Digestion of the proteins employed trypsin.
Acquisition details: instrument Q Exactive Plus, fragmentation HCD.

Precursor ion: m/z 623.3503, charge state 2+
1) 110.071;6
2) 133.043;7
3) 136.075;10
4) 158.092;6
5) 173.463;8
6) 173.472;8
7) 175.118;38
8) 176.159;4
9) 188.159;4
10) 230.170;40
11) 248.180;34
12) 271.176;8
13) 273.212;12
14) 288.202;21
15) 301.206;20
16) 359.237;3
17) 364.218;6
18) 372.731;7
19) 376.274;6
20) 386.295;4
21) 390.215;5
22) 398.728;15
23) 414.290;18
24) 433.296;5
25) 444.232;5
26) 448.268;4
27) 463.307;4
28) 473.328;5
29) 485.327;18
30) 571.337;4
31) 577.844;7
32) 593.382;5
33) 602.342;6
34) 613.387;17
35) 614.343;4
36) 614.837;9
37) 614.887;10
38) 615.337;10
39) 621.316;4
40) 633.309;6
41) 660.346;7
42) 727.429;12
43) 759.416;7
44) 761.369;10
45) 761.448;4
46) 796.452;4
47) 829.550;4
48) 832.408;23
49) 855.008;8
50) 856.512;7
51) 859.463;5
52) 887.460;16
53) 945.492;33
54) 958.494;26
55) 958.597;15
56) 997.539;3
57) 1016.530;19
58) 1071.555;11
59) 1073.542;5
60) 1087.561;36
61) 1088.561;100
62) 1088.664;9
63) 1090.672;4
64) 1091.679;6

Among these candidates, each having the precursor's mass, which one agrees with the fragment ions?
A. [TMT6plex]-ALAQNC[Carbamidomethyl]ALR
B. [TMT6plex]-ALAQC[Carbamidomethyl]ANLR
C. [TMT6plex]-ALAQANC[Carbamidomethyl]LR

A
The b and y ion matches total 14 for A, 11 for B and 11 for C.

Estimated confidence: 0.99
Peak annotations:
* 230.170 = tag ion
* 175.118 = y1+
* 945.492 = y8+
* 958.494 = b7+
* 832.408 = y7+
* 288.202 = y2+
* 301.206 = b1+
* 485.327 = b3+
* 414.290 = b2+
* 613.387 = b4+
* 887.460 = b6+
* 727.429 = b5+
* 273.212 = a1+
* 761.369 = y6+
* 615.337 = parent-NH3++ iso1
* 614.837 = parent-NH3++
* 271.176 = y2-NH3+
* 133.043 = immonium C(cam)
* 158.092 = y1-NH3+
* 633.309 = y5+
* 859.463 = a6+
* 614.343 = parent-H2O++
* 386.295 = a2+
* 359.237 = y3+